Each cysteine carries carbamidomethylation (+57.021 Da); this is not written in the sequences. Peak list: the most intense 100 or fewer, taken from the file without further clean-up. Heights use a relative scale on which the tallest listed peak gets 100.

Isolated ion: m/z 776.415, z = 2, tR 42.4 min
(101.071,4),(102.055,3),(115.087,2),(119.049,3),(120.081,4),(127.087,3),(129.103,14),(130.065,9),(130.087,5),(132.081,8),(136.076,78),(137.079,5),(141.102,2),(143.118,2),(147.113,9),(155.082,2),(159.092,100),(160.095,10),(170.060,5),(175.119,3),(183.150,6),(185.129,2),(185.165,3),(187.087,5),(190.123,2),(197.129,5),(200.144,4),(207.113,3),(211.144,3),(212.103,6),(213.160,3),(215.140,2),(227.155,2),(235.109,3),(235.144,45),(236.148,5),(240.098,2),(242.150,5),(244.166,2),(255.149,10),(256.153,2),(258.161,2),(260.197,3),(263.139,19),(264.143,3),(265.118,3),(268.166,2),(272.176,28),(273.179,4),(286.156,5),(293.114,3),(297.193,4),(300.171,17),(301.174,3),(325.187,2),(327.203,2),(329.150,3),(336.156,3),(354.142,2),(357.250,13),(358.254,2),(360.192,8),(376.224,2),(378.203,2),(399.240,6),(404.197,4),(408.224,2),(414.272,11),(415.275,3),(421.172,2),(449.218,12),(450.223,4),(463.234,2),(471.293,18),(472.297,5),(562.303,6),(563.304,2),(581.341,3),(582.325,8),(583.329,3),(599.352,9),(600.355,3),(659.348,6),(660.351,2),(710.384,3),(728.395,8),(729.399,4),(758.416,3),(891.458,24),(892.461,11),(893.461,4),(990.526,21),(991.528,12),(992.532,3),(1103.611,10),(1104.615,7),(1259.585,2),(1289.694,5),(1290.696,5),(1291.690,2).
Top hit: YVWLVYEQGGPLK (0.99)
Calculated mass: 1550.8133 Da
Matched intensity: 82%
Precursor neutral mass: 1550.815 Da
Order taken from the database: Y1-V2
Assignments: immonium W at 159.092; immonium Y at 136.076; a2 at 235.144; int(WL-CO) at 272.176; y8 at 891.458; y9 at 990.526; b2 at 263.139; y5 at 471.293; int(WL) at 300.171; y1-H2O at 129.103; y3 at 357.250; b3 at 449.218; y9+i at 991.528; y4 at 414.272; y8+i at 892.461; y10 at 1103.611; immonium W+i at 160.095; y6 at 599.352; y1 at 147.113; y6-NH3 at 582.325; y7 at 728.395; y10+i at 1104.615; int(PL-CO) at 183.150; int(VWL) at 399.240; b4 at 562.303; int(GGP) at 212.103; y11 at 1289.694; y11+i at 1290.696; immonium Y+i at 137.079; int(VW) at 286.156; a2+i at 236.148; y5+i at 472.297; y1-NH3 at 130.087; y7+i at 729.399; b3+i at 450.223; y8+2i at 893.461; int(WL-CO)+i at 273.179; immonium Q at 101.071; int(GP-CO) at 127.087; y9+2i at 992.532; int(LV) at 213.160; int(PL) at 211.144; int(YE) at 293.114; y6+i at 600.355; int(YE-CO) at 265.118; immonium E at 102.055; int(WL)+i at 301.174; y7-H2O at 710.384; y2 at 260.197; y6-NH3+i at 583.329; b2+i at 264.143; y4+i at 415.275; int(LV-CO) at 185.165; int(GGPL) at 325.187; int(LVY) at 376.224; y3+i at 358.254; b4+i at 563.304; int(GP) at 155.082; int(VW-CO) at 258.161; int(YEQ) at 421.172; int(GPL) at 268.166; y11+2i at 1291.690
Probable co-eluting peptide: AAVLALWDKVNEEEVGGEALGR/3 at m/z 776.08, with y1 at 175.119; b3 at 242.150; y7 at 659.348; y8 at 758.416; y12 at 1259.585

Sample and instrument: The specimen is from Equus caballus. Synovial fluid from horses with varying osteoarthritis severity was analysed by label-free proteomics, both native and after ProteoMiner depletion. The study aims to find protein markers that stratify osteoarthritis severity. Sample conditions: material: synovial fluid; extract: native (no depletion). The proteins had been digested by trypsin. The experiment used Q Exactive as its mass spectrometer.